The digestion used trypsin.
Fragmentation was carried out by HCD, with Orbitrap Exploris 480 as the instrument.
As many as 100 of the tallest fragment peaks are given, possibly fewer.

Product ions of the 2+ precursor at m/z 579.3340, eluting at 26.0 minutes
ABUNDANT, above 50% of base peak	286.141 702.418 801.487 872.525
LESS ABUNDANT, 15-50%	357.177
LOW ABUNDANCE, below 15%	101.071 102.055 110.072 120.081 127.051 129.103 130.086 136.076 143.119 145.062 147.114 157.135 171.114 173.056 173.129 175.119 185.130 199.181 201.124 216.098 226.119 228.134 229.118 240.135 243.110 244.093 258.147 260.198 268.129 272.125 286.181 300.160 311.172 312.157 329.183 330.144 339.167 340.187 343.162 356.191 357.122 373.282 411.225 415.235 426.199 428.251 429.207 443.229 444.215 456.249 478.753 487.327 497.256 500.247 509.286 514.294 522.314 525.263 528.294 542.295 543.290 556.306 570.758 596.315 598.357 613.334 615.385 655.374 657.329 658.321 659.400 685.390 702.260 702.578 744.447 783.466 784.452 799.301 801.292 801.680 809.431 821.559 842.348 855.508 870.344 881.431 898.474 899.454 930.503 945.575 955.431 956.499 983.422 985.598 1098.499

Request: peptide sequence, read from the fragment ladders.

Precursor m/z 579.3340 at 2+ works out to 1156.653 Da neutral mass.

y series, read from the C-terminus, beginning at water plus a proton (19.018):
y1 147.114: +128.096 = K
y2 260.198: +113.084 = L/I
y3 373.282: +113.084 = L/I
y4 487.327: +114.045 = N
y5 615.385: +128.058 = Q
y6 702.418: +87.033 = S
y7 801.487: +99.069 = V
y8 872.525: +71.038 = A
y9 985.598: +113.073 = L/I
MH+ - last y ion: 172.06 = a gap consistent with D + G

b series, read from the N-terminus, starting from a proton (1.007):
b2 173.056: +172.049 = a gap consistent with D + G
b3 286.141: +113.085 = L/I
b4 357.177: +71.036 = A
b5 456.249: +99.072 = V
b ion 898.474: +442.225 = an unresolved gap
Difference between MH+ less water and the last b ion: 241.18 = a gap consistent with K + L/I

From these steps alone: {172.049}LAVSQNLLK. Leu and Ile weigh the same, so both are written L.

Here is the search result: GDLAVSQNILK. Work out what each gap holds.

172.049 = GD (calculated 172.048)
The whole peptide comes to 1156.645 Da, against 1156.653 measured.

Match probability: 99%
Fragment annotation:
y1 147.114
y2 260.198
y3 373.282
y4 487.327
y5 615.385
y6 702.418
y7 801.487
y8 872.525
y9 985.598
b2 173.056
b3 286.141
b4 357.177
b5 456.249
b9 898.474
y1-H2O 129.103
y1-NH3 130.086
y5-NH3 598.357
y6-NH3 685.390
y7-NH3 784.452
y8-NH3 855.508
y8-NH3 2+ 428.251
b3-H2O 268.129
b4-H2O 339.167
b6-H2O 525.263
b9-NH3 881.431
a2 145.062
a3 258.147
a4 329.183
internal AV-CO 143.119
internal LA-CO 157.135
internal AV 171.114
internal LA 185.130
internal DL-CO 201.124
internal SQ 216.098
internal NI 228.134
internal DL 229.118
internal QN 243.110
internal SQN 330.144
internal SQNI 443.229
immonium Q 101.071